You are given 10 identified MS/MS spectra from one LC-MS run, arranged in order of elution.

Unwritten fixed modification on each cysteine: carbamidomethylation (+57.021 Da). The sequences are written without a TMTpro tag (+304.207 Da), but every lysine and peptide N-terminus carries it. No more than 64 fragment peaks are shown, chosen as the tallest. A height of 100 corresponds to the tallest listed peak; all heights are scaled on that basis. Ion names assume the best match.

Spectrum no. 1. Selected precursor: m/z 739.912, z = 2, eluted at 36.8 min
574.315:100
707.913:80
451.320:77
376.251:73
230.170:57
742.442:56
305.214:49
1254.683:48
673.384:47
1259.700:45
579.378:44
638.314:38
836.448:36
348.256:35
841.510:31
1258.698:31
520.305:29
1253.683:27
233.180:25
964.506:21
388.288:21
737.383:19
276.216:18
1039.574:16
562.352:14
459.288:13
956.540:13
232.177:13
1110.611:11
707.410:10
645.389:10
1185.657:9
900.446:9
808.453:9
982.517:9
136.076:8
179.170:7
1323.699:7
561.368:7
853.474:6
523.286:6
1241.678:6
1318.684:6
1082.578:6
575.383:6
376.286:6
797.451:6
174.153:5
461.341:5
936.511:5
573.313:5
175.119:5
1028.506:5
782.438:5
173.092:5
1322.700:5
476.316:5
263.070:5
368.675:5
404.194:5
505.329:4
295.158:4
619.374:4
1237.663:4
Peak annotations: y1 +K = 451.320, y2 +Q = 579.378, y3 +Y = 742.442, y4 +V = 841.510, y5 +D = 956.540, b1 +A = 376.251, b2 +M(ox) = 523.286, b3 +D = 638.314, b4 +V = 737.383, b5 +Y = 900.446, b6 +Q = 1028.506, y2-18 = 561.368, y2-17 = 562.352, y6-64 = 1039.574, b2-64 = 459.288, b3-64 = 574.315, b4-64 = 673.384, b5-64 = 836.448, b6-64 = 964.506, a1 = 348.256, precursor-64^2+ = 707.913, imm(Y) = 136.076, tag ion = 305.214
Ranked matches:
1. AM(ox)DVYQK, probability 99%
Intensity explained: 61%; Backbone bonds with an ion: 6 of 6; Species: Homo sapiens

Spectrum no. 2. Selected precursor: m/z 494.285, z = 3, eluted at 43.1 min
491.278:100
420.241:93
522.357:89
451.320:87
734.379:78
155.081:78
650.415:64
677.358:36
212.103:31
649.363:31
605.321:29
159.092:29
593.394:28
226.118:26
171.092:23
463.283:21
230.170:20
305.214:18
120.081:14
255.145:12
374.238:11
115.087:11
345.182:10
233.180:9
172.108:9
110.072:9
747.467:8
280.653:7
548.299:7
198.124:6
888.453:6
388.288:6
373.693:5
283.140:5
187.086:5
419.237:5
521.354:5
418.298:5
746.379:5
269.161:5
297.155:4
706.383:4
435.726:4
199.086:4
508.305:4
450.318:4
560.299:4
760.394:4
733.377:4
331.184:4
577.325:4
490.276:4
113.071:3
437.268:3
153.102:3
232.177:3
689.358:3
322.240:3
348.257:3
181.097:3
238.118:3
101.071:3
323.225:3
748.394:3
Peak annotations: y1 +K = 451.320, y2 +A = 522.357, y3 +A = 593.394, y4 +G = 650.415, y5 +P = 747.467, y5^2+ = 374.238, b1 +D = 420.241, b2 +A = 491.278, b3 +W = 677.358, b4 +G = 734.379, b6 +PG = 888.453, a2 = 463.283, a3 = 649.363, a4 = 706.383, int. GP = 155.081, int. GPG = 212.103, int. PGA = 226.118, int. GPGA = 283.140, int. PGAA = 297.155, imm(W) = 159.092, tag ion = 305.214
Ranked matches:
1. DAWGPGAAK, probability 99%
Intensity explained: 75%; Backbone bonds with an ion: 8 of 8

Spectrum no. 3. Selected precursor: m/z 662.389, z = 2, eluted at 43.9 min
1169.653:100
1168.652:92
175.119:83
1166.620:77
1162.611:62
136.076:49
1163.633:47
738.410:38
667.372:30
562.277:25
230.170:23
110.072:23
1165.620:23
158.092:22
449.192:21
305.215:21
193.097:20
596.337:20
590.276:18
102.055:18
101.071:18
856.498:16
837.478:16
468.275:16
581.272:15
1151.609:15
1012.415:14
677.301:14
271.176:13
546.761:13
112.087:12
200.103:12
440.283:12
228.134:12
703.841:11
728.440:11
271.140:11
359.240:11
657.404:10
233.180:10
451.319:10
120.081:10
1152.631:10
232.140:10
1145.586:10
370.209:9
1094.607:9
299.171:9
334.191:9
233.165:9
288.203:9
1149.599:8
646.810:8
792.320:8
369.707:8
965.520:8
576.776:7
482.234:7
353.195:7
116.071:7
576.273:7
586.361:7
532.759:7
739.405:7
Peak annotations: y1 +R = 175.119, y2 +L = 288.203, y3 +A = 359.240, y5 +VQ = 586.361, y6 +A = 657.404, y7 +A = 728.440, y8 +Q = 856.498, b1 +Y = 468.275, b2 +Q = 596.337, b3 +A = 667.372, b4 +A = 738.410, b5 +V = 837.478, y1-17 = 158.092, y2-17 = 271.176, a1 = 440.283, int. QAA = 271.140, int. AVQ = 299.171, int. QAAV = 370.209, imm(Q) = 101.071, imm(R-17) = 112.087, imm(Y) = 136.076, tag ion = 305.215
Ranked matches:
1. YQAAVQALR, probability 99%
Intensity explained: 35%; Backbone bonds with an ion: 8 of 8; Species: Homo sapiens

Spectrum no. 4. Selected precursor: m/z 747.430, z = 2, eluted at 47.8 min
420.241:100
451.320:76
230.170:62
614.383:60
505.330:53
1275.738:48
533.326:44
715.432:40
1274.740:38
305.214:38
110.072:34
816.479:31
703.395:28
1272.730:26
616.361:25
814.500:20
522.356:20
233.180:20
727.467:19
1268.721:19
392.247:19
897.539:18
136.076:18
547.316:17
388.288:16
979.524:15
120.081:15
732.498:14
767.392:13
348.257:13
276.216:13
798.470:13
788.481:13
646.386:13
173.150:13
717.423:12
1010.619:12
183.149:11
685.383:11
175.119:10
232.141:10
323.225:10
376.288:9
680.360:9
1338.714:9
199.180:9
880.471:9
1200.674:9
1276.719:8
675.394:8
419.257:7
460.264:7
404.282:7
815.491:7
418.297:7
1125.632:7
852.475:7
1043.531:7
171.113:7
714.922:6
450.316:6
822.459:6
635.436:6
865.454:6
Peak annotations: y1 +K = 451.320, y2 +Y = 614.383, y3 +I = 727.467, y4 +S = 814.500, b1 +D = 420.241, b2 +I = 533.326, b3 +M(ox) = 680.360, b4 +S = 767.392, b5 +I = 880.471, b6 +Y = 1043.531, y5-64 = 897.539, y6-64 = 1010.619, b3-64 = 616.361, b4-64 = 703.395, b5-64 = 816.479, a1 = 392.247, a2 = 505.330, a5 = 852.475, precursor-64^2+ = 715.432, imm(Y) = 136.076, tag ion = 305.214
Ranked matches:
1. DIM(ox)SIYK, probability 99%
Intensity explained: 51%; Backbone bonds with an ion: 6 of 6; Species: Homo sapiens

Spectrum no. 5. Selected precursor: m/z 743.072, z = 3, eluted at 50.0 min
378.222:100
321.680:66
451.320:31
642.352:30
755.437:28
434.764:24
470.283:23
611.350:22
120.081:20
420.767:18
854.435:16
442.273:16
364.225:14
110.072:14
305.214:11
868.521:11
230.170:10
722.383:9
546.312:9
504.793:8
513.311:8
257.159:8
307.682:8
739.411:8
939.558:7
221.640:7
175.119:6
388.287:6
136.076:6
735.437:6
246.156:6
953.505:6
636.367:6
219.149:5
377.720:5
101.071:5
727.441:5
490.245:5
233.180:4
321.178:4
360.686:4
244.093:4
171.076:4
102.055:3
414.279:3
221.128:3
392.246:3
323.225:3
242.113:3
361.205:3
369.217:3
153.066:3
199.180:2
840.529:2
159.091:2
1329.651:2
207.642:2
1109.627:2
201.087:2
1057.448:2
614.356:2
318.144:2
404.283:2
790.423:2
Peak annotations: y1 +K = 451.320, y2 +C = 611.350, y3 +Q = 739.411, y4 +D = 854.435, y5 +V = 953.505, b1 +H = 442.273, b1^2+ = 221.640, b2 +A = 513.311, b2^2+ = 257.159, b3 +E = 642.352, b3^2+ = 321.680, b4 +L = 755.437, b4^2+ = 378.222, b5 +I = 868.521, b5^2+ = 434.764, b6 +A = 939.558, b6^2+ = 470.283, y3-17 = 722.383, b4-18^2+ = 369.217, b7-18^2+ = 504.793, b8-18 = 1109.627, a1 = 414.279, a3 = 614.356, a4 = 727.441, a5 = 840.529, int. AE = 201.087, int. DQ = 244.093, imm(Q) = 101.071, imm(E) = 102.055, imm(H) = 110.072, imm(F) = 120.081, tag ion = 305.214
Ranked matches:
1. HAELIASTFVDQCK, probability 99%
Intensity explained: 76%; Backbone bonds with an ion: 11 of 13; Species: Homo sapiens

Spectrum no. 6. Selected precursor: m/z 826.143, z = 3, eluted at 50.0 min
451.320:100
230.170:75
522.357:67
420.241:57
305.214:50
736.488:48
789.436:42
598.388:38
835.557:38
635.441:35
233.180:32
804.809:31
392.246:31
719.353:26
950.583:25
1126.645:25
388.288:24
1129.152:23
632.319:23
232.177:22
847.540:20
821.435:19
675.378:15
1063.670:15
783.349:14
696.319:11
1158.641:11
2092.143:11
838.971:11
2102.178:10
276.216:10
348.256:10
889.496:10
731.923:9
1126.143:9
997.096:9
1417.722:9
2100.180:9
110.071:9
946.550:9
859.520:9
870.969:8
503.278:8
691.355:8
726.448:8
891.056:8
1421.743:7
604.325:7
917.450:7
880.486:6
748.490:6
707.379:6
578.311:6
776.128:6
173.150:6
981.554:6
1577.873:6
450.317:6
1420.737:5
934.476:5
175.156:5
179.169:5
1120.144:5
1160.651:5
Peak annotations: y1 +K = 451.320, y2 +A = 522.357, y3 +L = 635.441, y4 +T = 736.488, y5 +V = 835.557, y6 +D = 950.583, y7 +L = 1063.670, y8^2+ +K = 748.490, y10^2+ +PT = 847.540, y11^2+ +S = 891.056, b1 +D = 420.241, b3 +M(ox)E = 696.319, b4 +S = 783.349, b7^2+ +PTK = 707.379, b9^2+ +LD = 821.435, b10^2+ +V = 870.969, b2-64 = 503.278, b3-64 = 632.319, b4-64 = 719.353, b6-64 = 917.450, b9-64 = 1577.873, a1 = 392.246, precursor-64^3+ = 804.809, int. PTKLD = 859.520, tag ion = 305.214
Ranked matches:
1. DM(ox)ESPTKLDVTLAK, probability 99%
Intensity explained: 56%; Backbone bonds with an ion: 11 of 13; Species: Homo sapiens

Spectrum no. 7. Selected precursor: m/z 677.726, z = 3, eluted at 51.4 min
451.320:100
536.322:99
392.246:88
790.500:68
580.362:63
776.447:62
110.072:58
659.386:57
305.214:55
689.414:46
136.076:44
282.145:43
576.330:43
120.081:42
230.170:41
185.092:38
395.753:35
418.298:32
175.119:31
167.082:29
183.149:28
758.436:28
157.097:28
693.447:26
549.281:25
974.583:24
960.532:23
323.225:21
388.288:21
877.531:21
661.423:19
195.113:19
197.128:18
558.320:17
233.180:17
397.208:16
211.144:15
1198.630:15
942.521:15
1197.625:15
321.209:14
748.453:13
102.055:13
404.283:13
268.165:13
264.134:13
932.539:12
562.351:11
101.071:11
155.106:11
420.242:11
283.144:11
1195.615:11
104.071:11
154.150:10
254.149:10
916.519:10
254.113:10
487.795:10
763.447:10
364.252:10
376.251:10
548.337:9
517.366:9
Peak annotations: y1 +K = 451.320, y2 +E = 580.362, y3 +L = 693.447, y4 +P = 790.500, y4^2+ = 395.753, y5 +S = 877.531, y6 +P = 974.583, y6^2+ = 487.795, y7^2+ +P = 536.322, b1 +S = 392.246, b3 +PS = 576.330, b4 +L = 689.414, b5 +S = 776.447, b7 +PS = 960.532, y2-18 = 562.351, b3-18 = 558.320, b5-18 = 758.436, b7-18 = 942.521, a1 = 364.252, a3 = 548.337, a4 = 661.423, a5 = 748.453, a7 = 932.539, int. PS-28 = 157.097, int. PS-18 = 167.082, int. PL-28 = 183.149, int. PS = 185.092, int. PP = 195.113, int. PL = 211.144, int. PSP-18 = 264.134, int. PSP = 282.145, imm(E) = 102.055, tag ion = 305.214
Ranked matches:
1. SPSLSPSPPSPLEK, probability 99%
Intensity explained: 64%; Backbone bonds with an ion: 11 of 13; Species: Homo sapiens

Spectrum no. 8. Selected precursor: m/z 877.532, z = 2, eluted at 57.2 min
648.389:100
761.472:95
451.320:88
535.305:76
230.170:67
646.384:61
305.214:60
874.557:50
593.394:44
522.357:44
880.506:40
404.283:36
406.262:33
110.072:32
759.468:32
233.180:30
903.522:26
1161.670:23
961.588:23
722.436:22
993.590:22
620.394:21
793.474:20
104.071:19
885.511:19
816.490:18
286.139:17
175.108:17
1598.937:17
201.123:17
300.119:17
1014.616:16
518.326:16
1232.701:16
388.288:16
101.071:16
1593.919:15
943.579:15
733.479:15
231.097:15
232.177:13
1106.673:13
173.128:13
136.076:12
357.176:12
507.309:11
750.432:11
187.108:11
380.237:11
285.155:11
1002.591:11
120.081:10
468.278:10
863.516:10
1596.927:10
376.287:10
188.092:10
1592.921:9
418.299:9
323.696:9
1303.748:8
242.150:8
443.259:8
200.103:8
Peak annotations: y1 +K = 451.320, y2 +A = 522.357, y3 +A = 593.394, y4 +E = 722.436, y5 +A = 793.474, y6 +S = 880.506, y7 +L = 993.590, y8 +L = 1106.673, b1 +T = 406.262, b2 +E = 535.305, b3 +L = 648.389, b4 +L = 761.472, b5 +L = 874.557, b6 +S = 961.588, b8 +AE = 1161.670, b9 +A = 1232.701, b10 +A = 1303.748, b6-18 = 943.579, b7-18 = 1014.616, a2 = 507.309, a3 = 620.394, a4 = 733.479, int. LS-28 = 173.128, int. LS = 201.123, tag ion = 305.214
Ranked matches:
1. TELLLSAEAAK, probability 99%
Intensity explained: 56%; Backbone bonds with an ion: 10 of 10; Species: Homo sapiens

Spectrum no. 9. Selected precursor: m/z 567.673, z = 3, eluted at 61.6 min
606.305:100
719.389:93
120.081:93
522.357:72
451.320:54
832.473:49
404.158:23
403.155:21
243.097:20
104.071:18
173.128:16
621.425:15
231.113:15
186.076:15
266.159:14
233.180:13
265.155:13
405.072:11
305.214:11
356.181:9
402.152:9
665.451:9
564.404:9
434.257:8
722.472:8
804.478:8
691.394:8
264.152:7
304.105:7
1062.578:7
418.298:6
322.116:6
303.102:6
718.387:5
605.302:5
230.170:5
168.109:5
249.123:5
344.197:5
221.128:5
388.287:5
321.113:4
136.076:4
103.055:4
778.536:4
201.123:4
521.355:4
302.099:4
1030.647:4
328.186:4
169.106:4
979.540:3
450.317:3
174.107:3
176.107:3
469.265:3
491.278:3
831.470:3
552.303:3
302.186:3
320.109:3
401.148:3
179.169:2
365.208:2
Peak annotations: y1 +K = 451.320, y2 +A = 522.357, y3 +V = 621.425, y4 +T = 722.472, b1 +E = 434.257, b2 +G = 491.278, b3 +D = 606.305, b4 +L = 719.389, b5 +L = 832.473, b6 +F = 979.540, b7-18 = 1062.578, a4 = 691.394, a5 = 804.478, int. TV-28 = 173.128, int. TV = 201.123, int. FT-28 = 221.128, int. FT-18 = 231.113, int. FT = 249.123, imm(F) = 120.081, tag ion = 305.214
Ranked matches:
1. EGDLLFTVAK, probability 99%
Intensity explained: 65%; Backbone bonds with an ion: 9 of 9; Species: Homo sapiens

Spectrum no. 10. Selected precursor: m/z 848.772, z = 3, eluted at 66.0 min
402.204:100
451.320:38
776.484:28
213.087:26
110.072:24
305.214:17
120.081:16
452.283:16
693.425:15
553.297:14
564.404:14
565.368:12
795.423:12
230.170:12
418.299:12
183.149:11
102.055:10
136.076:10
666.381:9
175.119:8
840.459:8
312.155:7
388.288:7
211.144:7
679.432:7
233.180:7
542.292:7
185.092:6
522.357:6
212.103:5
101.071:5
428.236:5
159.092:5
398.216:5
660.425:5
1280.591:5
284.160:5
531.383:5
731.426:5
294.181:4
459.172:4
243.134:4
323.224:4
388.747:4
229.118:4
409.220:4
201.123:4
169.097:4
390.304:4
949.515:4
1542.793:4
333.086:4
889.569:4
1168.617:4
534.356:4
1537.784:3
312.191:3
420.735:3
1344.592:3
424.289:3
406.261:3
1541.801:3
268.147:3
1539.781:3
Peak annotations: y1 +K = 451.320, y2 +L = 564.404, y3 +D = 679.432, y4 +P = 776.484, y4^2+ = 388.747, y5 +L = 889.569, b1 +F = 452.283, b2 +L = 565.368, b3 +Q = 693.425, b4 +M(ox) = 840.459, b8 = 1344.592, b8-64 = 1280.591, a1 = 424.289, int. PDV = 312.155, imm(Q) = 101.071, imm(F) = 120.081, tag ion = 305.214
Ranked matches:
1. FLQM(ox)CNDDPDVLPDLK, probability 99%
Intensity explained: 33%; Backbone bonds with an ion: 10 of 15; Species: Homo sapiens

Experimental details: Species of origin: Homo sapiens. Sample conditions: strain: PC3; fraction: 12. Proteolysis: trypsin. Mass spectrometer Q Exactive, fragmentation HCD.